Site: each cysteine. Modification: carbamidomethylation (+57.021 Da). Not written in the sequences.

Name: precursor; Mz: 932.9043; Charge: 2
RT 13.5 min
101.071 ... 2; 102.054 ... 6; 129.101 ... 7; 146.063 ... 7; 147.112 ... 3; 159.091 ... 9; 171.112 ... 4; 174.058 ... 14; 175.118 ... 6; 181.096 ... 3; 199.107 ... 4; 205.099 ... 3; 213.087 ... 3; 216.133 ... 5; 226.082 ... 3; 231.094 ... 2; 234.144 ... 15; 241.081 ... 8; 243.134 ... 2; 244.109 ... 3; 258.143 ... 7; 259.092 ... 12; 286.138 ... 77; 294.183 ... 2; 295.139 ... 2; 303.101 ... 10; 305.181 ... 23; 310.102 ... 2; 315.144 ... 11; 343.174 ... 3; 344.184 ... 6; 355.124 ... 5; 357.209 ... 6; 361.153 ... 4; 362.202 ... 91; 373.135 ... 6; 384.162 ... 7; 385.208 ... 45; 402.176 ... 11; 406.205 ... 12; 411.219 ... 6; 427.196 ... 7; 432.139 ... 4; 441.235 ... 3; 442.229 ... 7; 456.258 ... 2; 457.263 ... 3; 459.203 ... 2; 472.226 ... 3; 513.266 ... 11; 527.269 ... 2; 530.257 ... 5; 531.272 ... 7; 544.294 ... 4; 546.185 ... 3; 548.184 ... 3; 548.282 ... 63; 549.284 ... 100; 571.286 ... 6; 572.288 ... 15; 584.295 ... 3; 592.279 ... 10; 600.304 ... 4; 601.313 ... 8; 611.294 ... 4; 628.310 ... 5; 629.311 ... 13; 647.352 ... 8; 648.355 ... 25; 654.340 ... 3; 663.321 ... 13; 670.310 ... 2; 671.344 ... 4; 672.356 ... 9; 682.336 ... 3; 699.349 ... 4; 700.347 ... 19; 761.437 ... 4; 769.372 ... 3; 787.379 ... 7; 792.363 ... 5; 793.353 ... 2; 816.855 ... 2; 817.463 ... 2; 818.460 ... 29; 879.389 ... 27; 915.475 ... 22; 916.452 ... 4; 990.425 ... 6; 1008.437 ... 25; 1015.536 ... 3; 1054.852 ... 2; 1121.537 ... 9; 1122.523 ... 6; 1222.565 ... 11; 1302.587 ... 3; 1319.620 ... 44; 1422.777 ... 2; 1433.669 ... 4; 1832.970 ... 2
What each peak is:
175.12 → y1 +R
406.21 → y4 +GSS
592.28 → y5 +W
663.32 → y6 +A
792.36 → y7 +E
879.39 → y8 +S
1008.44 → y9 +E
1222.57 → y11 +TL
1319.62 → y12 +P
1433.67 → y13 +N
174.06 → b1 +(ac)-M
303.10 → b2 +E
432.14 → b3 +E
546.19 → b4 +N
990.43 → y9-H2O
1302.59 → y12-NH3
146.06 → a1
315.14 → internal-AWG
344.18 → internal-TLE
355.12 → internal-EEN-H2O
373.14 → internal-EEN
402.18 → internal-AWGS
441.24 → internal-PTLE
102.05 → imm E
159.09 → imm W
Peptide candidates:
* (ac)-MEENPTLESEAWGSSR (confidence 0.99)
Calculated monoisotopic mass: 1863.7945 Da | Matched intensity: 24% | Backbone bonds with an ion: 12 of 15 | Neutral mass: 1863.794 Da | Order not shown by the fragments: T6-L7, G13-S15

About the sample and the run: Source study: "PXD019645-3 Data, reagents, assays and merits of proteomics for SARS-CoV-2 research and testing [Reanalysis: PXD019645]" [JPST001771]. Sample conditions: material: cells. Digestion was done with trypsin. Tandem mass spectra were obtained on Orbitrap Fusion Lumos.